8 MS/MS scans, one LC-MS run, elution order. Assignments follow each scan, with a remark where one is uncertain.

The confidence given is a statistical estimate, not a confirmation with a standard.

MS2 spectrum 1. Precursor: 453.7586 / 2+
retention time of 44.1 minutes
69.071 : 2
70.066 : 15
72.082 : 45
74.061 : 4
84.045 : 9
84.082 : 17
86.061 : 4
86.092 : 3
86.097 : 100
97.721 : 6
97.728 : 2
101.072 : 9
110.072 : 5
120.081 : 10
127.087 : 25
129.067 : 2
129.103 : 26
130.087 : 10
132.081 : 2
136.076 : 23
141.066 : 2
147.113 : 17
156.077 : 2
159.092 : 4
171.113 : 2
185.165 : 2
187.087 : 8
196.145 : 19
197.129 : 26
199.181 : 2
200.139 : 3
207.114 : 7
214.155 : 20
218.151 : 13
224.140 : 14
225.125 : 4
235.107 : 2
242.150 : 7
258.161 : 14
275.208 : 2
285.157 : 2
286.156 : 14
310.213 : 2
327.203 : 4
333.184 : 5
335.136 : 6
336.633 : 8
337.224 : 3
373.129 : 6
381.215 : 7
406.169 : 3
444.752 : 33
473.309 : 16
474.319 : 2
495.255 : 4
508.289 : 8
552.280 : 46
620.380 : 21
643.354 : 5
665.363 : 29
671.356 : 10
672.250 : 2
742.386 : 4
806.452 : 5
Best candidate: QLIGNYAK
P(correct): 0.99
Modifications: none
Share of listed intensity explained: 60%
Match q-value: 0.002
Peptide ends: one end was not made by the enzyme
Fragment assignments: y1 147.113; y2 218.151; y3 381.215; y4 495.255; y5 552.280; y6 665.363; y6²⁺ 333.184; b2 242.150; y1-H2O 129.103; y1-NH3 130.087; y2-H2O 200.139; b2-H2O 224.140; b2-NH3 225.125; b3-H2O 337.224; b5-H2O 508.289; b6-H2O 671.356; b7-H2O 742.386; a1 101.072; a2 214.155; parent-H2O²⁺ 444.752; int IG 171.113; int YA-CO 207.114; int YA 235.107; int IGN 285.157; int GNY 335.136; immonium Q-NH3 84.045; immonium K-NH3 84.082; immonium L/I 86.097; immonium Y 136.076

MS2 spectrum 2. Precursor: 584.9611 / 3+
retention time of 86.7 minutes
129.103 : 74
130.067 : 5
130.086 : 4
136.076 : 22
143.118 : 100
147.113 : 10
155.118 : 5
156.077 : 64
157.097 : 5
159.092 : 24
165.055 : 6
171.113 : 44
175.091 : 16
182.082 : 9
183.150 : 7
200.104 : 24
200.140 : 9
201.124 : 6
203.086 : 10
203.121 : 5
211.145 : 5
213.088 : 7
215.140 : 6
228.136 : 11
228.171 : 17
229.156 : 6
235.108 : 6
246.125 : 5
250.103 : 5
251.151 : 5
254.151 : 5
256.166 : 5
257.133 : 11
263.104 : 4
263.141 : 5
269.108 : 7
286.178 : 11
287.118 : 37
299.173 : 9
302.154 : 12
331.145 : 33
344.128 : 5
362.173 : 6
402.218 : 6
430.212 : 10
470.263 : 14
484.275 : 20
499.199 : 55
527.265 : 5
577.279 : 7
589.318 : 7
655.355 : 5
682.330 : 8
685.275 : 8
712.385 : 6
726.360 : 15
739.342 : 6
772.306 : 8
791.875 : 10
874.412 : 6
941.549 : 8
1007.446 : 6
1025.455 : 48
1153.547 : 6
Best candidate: AVMAQVKPGVSWPDMH
P(correct): 0.99
Modifications: none
Share of listed intensity explained: 75%
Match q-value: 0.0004
Organism: Nematostella vectensis
Peptide ends: one end was not made by the enzyme
Fragment assignments: y1 156.077; y2 287.118; y4 499.199; y4²⁺ 250.103; y5 685.275; y6 772.306; y9 1025.455; y10 1153.547; y10²⁺ 577.279; y13²⁺ 726.360; y14²⁺ 791.875; b2 171.113; b3 302.154; y2-H2O 269.108; y9-H2O 1007.446; y12-NH3²⁺ 682.330; a2 143.118; int GV-CO 129.103; int GV 157.097; int MA-CO 175.091; int AQ 200.104; int QV-CO 200.140; int MA 203.086; int PD 213.088; int QV 228.136; int VK 228.171; int PGV 254.151; int AQV 299.173; int MAQ 331.145; int PDM 344.128; int VMAQ 430.212; int PGVSW 527.265; immonium W 159.092

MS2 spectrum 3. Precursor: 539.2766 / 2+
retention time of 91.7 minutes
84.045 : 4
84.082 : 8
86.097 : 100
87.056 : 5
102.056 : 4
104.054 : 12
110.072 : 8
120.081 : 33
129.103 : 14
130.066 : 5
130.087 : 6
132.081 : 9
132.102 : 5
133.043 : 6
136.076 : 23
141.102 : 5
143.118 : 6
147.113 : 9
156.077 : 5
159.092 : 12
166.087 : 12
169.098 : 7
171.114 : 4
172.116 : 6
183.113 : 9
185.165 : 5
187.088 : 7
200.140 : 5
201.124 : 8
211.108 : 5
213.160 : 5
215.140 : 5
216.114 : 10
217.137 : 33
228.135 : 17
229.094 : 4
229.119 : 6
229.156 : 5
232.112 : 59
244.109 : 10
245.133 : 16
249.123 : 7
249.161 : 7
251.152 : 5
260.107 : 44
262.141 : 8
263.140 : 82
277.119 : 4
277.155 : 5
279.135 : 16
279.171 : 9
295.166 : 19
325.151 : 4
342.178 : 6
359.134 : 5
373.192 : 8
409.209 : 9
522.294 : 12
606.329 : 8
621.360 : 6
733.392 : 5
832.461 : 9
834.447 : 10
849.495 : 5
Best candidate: GWDIGVATMK
P(correct): 0.45
Fragment assignments: y1 147.113; y6 606.329; y8 834.447; b2 244.109; b3 359.134; y1-H2O 129.103; y1-NH3 130.087; y8-NH3²⁺ 409.209; a2 216.114; int GVA 228.135; immonium K-NH3 84.082; immonium L/I 86.097; immonium M 104.054; immonium W 159.092

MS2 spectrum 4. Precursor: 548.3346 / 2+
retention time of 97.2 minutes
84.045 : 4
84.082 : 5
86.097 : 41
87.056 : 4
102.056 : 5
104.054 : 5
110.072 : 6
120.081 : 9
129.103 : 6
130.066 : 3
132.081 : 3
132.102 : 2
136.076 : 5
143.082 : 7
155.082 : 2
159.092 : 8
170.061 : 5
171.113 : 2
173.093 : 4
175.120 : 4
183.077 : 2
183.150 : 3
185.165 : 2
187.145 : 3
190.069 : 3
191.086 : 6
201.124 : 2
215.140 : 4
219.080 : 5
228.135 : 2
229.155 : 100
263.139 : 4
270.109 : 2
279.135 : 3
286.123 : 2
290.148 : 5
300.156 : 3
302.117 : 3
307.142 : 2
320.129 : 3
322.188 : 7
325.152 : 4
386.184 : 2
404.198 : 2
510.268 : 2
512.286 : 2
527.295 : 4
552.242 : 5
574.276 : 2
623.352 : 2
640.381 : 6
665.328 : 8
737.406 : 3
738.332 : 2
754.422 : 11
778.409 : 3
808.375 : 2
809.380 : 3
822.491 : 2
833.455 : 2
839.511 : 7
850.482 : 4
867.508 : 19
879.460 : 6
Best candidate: KGGIGNINIPI
P(correct): 0.99
Modifications: none
Share of listed intensity explained: 53%
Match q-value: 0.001
Organism: Nematostella vectensis
Peptide ends: one end was not made by the enzyme
Fragment assignments: y1 132.102; y2 229.155; b6 527.295; b7 640.381; b8 754.422; b9 867.508; b6-NH3 510.268; b7-NH3 623.352; b9-NH3 850.482; a9 839.511; int GI 171.113; int NI 228.135; immonium K-NH3 84.082; immonium L/I 86.097; immonium N 87.056

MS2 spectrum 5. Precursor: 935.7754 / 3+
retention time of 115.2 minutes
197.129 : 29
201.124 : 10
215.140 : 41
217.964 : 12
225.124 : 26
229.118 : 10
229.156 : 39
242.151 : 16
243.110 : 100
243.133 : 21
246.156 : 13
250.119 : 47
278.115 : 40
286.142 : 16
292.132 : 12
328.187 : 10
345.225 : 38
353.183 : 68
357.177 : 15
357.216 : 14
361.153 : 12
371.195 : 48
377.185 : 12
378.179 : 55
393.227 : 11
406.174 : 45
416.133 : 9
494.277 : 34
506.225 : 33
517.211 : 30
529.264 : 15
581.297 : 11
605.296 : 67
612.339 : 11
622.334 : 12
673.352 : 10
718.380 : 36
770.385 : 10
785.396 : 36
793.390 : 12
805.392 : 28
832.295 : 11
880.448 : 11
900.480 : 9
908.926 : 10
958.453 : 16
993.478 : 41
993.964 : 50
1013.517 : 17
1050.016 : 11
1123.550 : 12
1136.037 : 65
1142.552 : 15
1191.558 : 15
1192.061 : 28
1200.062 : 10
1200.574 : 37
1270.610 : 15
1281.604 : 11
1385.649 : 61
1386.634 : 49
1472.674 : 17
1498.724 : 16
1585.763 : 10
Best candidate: GANYQGDIAVDDISFDKDC(+57.02)FIDVAR via the M+1 peak
P(correct): 0.98
Modifications: carbamidomethylation on C19
Share of listed intensity explained: 42%
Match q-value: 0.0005
Organism: Nematostella vectensis
Fragment assignments: y2 246.156; y3 345.225; y7 880.448; y9 1123.550; y11 1385.649; y12 1472.674; y13 1585.763; y13²⁺ 793.390; y17²⁺ 993.478; y18²⁺ 1050.016; y20²⁺ 1136.037; y21²⁺ 1200.062; y22²⁺ 1281.604; b3 243.110; b4 406.174; y21-NH3²⁺ 1191.558; b5-NH3 517.211; a4 378.179; int GDI 286.142; int IDV 328.187; int GDIA 357.177; int FDKD 506.225; y21-NH3²⁺ 13C 1192.061; y21²⁺ 13C 1200.574

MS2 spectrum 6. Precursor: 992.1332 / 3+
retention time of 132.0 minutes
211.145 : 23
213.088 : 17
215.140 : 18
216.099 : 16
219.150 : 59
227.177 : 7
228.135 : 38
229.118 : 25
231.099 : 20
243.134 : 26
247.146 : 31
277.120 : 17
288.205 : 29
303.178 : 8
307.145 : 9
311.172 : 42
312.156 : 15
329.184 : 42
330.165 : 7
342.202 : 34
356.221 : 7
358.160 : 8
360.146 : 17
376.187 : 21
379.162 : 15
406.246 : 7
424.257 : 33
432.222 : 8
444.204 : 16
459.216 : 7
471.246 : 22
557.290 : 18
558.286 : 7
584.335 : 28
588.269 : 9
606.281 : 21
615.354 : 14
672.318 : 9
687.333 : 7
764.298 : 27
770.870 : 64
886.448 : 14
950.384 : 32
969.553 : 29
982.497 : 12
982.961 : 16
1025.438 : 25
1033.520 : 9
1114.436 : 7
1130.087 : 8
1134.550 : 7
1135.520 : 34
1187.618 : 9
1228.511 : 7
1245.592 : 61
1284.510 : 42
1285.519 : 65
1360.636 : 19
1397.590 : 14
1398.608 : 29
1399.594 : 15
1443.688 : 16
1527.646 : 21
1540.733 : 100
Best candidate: VFETEVPLMFNGSYDPDFTIDLHC(+57.02)K
P(correct): 0.99
Modifications: carbamidomethylation on C24
Share of listed intensity explained: 26%
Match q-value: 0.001
Organism: Nematostella vectensis
Peptide ends: one end was not made by the enzyme
Fragment assignments: y2 307.145; y3 444.204; y4 557.290; y5 672.318; y7 886.448; y8 1033.520; y10 1245.592; y11 1360.636; y19²⁺ 1135.520; b2 247.146; b3 376.187; b5 606.281; b5-H2O 588.269; b6-H2O 687.333; a2 219.150; int IDL 342.202

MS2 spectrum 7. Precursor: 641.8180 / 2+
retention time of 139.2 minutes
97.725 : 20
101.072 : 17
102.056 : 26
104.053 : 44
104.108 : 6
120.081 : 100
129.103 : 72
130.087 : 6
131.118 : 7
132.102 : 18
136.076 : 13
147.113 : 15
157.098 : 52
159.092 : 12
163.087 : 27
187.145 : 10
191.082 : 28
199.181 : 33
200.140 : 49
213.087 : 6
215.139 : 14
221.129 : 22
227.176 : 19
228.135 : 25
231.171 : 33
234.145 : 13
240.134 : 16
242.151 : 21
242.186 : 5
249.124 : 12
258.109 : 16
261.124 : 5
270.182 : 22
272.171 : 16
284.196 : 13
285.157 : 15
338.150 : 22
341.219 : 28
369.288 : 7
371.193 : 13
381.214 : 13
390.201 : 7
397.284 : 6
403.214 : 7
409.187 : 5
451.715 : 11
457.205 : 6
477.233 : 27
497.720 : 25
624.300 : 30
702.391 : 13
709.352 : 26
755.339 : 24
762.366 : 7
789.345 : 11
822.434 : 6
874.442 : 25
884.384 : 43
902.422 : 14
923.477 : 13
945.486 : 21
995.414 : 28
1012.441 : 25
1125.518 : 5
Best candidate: TEETIEQAFSK
P(correct): 0.90
Modifications: none
Share of listed intensity explained: 25%
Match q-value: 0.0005
Organism: Nematostella vectensis
Peptide ends: one end was not made by the enzyme
Fragment assignments: y1 147.113; y2 234.145; y3 381.214; y6 709.352; y7 822.434; y8 923.477; y1-H2O 129.103; y1-NH3 130.087; b2-H2O 213.087; int IEQ 371.193; immonium Q 101.072; immonium E 102.056; immonium F 120.081

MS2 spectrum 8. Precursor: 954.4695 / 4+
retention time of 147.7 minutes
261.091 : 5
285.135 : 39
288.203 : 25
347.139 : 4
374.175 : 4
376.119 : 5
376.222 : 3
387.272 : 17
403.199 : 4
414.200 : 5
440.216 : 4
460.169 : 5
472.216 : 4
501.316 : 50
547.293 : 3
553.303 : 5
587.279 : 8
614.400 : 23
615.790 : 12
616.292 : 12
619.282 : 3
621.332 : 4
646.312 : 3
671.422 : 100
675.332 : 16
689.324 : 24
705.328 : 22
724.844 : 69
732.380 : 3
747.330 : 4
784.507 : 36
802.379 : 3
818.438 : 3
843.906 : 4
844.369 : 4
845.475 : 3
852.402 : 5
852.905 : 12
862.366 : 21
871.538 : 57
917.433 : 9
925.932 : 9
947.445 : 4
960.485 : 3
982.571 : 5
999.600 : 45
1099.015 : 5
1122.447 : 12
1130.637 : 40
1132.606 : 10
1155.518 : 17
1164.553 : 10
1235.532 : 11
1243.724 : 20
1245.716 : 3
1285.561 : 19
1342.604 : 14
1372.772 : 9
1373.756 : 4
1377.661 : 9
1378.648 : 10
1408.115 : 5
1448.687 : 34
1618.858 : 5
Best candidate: HFPWHPELEGFAPGTFSEQDMELMQSLGLNVLR via the M+2 peak
P(correct): 0.98
Modifications: none
Share of listed intensity explained: 78%
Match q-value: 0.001
Fragment assignments: y2 288.203; y3 387.272; y4 501.316; y5 614.400; y6 671.422; y7 784.507; y8 871.538; y9 999.600; y10 1130.637; y11 1243.724; y12 1372.772; b2 285.135; b5 705.328; b6 802.379; b9²⁺ 587.279; b10²⁺ 615.790; b11²⁺ 689.324; b12 1448.687; b12²⁺ 724.844; b15²⁺ 852.402; b16²⁺ 925.932; b20²⁺ 1155.518; b22²⁺ 1285.561; y9-NH3 982.571; int ME 261.091; int MQS 347.139; int MEL 374.175; int DME 376.119; int PGTF 403.199; int SEQD 460.169; b10²⁺ 13C 616.292; b15²⁺ 13C 852.905

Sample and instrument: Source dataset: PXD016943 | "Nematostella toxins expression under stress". Sample origin: Nematostella vectensis. The study asks how abiotic stress affects venom (toxin) production in the sea anemone Nematostella vectensis from populations along a latitudinal cline. For proteomics, female polyps from a Massachusetts and a North Carolina population were exposed to a combined stress (heat, salinity, UV) or kept at control conditions, and their proteomes were compared by label-free quantification, with control and stress samples run in pairs and technical triplicates. The sample: material: whole polyps (3 females pooled); strain: North Carolina population; treatment: control (20 °C, normal conditions). Digestion of the proteins employed trypsin. Spectra were recorded on Q Exactive using HCD fragmentation.